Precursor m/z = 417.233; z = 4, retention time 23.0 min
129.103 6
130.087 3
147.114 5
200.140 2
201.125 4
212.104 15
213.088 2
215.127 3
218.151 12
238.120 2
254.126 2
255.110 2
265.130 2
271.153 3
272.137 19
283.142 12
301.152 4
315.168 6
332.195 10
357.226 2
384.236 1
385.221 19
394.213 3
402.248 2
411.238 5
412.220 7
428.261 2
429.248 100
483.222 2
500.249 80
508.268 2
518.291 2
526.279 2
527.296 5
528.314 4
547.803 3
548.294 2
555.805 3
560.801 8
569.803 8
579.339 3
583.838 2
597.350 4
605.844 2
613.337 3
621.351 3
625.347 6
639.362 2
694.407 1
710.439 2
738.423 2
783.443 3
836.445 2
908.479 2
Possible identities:
* RDLDINRPGTVPNAK, confident, 99%
Elemental formula: C70H120N24O23
Matched intensity: 86%
Taxon: Homo sapiens
Fragment assignments: 129.103: y1-H2O, 130.087: y1-NH3, 147.114: y1, 200.140: y2-H2O, 201.125: y2-NH3, 212.104: int(PN), 215.127: y4++, 218.151: y2, 254.126: b2-H2O, 255.110: b2-NH3, 271.153: int(NR), 272.137: b2, 283.142: int(PNA), 315.168: y3-NH3, 332.195: y3, 357.226: a3, 384.236: int(INR), 385.221: b3, 411.238: y4-H2O, 412.220: y4-NH3, 429.248: y4, 483.222: b4-NH3, 500.249: b4, 518.291: y10-H2O++, 527.296: y10++, 528.314: y5, 560.801: b10-H2O++, 569.803: b10++, 583.838: y11++, 613.337: b5, 783.443: y8

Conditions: The biological source of the sample is Homo sapiens. Protease for the digest: trypsin. Fragmentation | HCD.